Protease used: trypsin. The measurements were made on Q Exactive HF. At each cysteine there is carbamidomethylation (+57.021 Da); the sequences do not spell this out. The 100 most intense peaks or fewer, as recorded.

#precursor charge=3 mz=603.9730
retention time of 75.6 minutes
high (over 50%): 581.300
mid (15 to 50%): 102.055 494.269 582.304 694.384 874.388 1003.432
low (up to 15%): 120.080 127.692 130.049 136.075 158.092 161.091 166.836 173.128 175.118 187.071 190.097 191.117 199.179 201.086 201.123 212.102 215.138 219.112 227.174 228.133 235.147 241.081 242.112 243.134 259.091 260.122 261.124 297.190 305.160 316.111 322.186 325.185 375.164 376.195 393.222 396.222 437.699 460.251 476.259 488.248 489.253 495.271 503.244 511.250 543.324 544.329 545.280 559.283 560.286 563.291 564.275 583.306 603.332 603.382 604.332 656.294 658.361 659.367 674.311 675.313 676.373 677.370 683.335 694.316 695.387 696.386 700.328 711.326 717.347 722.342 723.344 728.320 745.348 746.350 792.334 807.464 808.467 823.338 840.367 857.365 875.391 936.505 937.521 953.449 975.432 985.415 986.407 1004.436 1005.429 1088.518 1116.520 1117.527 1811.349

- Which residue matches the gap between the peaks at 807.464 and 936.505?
  With a residue mass of 129.043, glutamate (E) matches the gap of 129.041.

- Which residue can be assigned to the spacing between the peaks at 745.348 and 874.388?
  Between the peaks lies a gap of 129.040, matching glutamate (E), for which the residue mass is 129.043.

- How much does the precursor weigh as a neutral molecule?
  Neutral mass: 1808.897 Da; formula: (m/z − 1.00728) × 3.

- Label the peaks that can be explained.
  175.118  y1 +R
322.186  y2 +F
393.222  y3 +A
494.269  y4 +T
581.300  y5 +S
694.384  y6 +L
807.464  y7 +L
936.505  y8 +E
375.164  b3 +YPN
488.248  b4 +I
559.283  b5 +A
674.311  b6 +D
745.348  b7 +A
874.388  b8 +E
1003.432  b9 +E
1116.520  b10 +L
158.092  y1-NH3
305.160  y2-NH3
376.195  y3-NH3
476.259  y4-H2O
563.291  y5-H2O
564.275  y5-NH3
676.373  y6-H2O
656.294  b6-H2O
728.320  b7-NH3
857.365  b8-NH3
985.415  b9-H2O
986.407  b9-NH3
460.251  a4
717.347  a7
975.432  a9
1088.518  a10
173.128  int LS-CO
187.071  int AD
191.117  int AF-CO
199.179  int LL-CO
201.086  int AE
201.123  int LS
212.102  int PN
215.138  int EL-CO
219.112  int AF
227.174  int LL
228.133  int NI
241.081  int EE-H2O
242.112  int STA-H2O
243.134  int EL
259.091  int EE
260.122  int STA
316.111  int DAE
325.185  int PNI
396.222  int PNIA
511.250  int PNIAD
102.055  immonium E
120.080  immonium F
136.075  immonium Y
489.253  b4 isotope
495.271  y4 isotope
560.286  b5 isotope
582.304  y5 isotope
583.306  y5 2nd isotope
675.313  b6 isotope
677.370  y6-H2O isotope
695.387  y6 isotope
696.386  y6 2nd isotope
746.350  b7 isotope
808.467  y7 isotope
875.391  b8 isotope
1004.436  b9 isotope
1117.527  b10 isotope

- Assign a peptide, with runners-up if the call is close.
  1. YPNIADAEELLSTAFR	high, 98%

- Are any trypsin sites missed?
  None were missed.